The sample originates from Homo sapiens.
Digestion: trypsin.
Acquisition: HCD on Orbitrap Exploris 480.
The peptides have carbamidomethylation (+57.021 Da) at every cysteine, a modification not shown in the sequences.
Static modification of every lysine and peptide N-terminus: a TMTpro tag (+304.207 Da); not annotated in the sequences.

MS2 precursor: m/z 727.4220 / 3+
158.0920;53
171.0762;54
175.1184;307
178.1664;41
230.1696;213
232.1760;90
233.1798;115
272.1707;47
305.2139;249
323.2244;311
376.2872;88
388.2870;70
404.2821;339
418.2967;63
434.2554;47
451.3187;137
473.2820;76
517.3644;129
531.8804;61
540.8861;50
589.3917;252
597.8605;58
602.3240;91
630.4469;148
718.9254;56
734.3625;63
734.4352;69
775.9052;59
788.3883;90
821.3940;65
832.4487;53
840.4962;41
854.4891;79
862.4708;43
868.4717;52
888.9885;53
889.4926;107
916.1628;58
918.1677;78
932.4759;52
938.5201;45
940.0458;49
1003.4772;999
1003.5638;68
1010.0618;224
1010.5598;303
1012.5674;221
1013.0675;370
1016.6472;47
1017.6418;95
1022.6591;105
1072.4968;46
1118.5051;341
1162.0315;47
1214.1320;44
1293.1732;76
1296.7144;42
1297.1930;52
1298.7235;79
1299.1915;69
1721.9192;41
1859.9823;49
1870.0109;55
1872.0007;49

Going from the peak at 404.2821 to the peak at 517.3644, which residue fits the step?
That is a gap of 113.0823, so it matches leucine or isoleucine (L/I) (residue mass 113.0841).

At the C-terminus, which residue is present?
R = arginine.

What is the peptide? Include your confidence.
VILKN[+0.9840]SQGEEVAQR, 99%

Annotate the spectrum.
175.1184 y1; 473.2820 y4; 602.3240 y5; 788.3883 y7; 1003.4772 y9; 1118.5051 y10; 775.9052 y11++; 832.4487 y12++; 888.9885 y13++; 404.2821 b1; 517.3644 b2; 630.4469 b3; 531.8804 b4++; 589.3917 b5++; 854.4891 b10++; 1003.5638 b13++; 158.0920 y1-NH3; 376.2872 a1; 305.2139 intact tag; 889.4926 y13++ isotope